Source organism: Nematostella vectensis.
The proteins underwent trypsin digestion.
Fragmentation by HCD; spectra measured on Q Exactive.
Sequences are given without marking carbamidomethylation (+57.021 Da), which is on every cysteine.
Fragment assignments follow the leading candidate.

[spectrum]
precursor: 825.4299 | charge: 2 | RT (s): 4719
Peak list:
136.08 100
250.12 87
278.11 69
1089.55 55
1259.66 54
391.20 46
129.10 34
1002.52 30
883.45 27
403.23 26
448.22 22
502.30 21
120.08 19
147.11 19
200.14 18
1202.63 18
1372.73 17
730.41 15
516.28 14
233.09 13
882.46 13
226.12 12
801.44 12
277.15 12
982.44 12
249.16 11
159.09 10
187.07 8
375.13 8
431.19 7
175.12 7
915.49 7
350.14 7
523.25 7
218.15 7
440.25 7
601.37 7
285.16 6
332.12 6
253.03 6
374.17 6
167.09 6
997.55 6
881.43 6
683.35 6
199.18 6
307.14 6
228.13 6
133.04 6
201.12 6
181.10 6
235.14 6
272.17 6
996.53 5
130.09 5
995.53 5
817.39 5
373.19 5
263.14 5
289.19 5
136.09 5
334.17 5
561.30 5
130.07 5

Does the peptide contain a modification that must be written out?
No, there is none to report.

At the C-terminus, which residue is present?
Lysine (K)

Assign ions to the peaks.
y(1)-H2O 129.10
y(1)-NH3 130.09
Imm-Y 136.08
y(1) 147.11
y(2)-H2O 200.14
y(2)-NH3 201.12
y(2) 218.15
internal YL-CO 249.16
a(2) 250.12
internal YL 277.15
b(2) 278.11
internal VNA 285.16
y(3) 289.19
internal YLG 334.17
b(3)-H2O 373.19
b(3)-NH3 374.17
b(3) 391.20
y(4) 403.23
b(4)-NH3 431.19
b(4) 448.22
y(5) 502.30
b(5) 561.30
y(6) 601.37
y(7) 730.41
y(8) 801.44
y(9) 915.49
y(10) 1002.52
y(11) 1089.55
y(12) 1202.63
y(13) 1259.66
y(14) 1372.73

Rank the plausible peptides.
{"NYLGLSSNAEVVNAAK": "99%"}

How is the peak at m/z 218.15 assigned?
At m/z 218.15: y(2), corresponding to the last 2 residues (AK), charge 1+.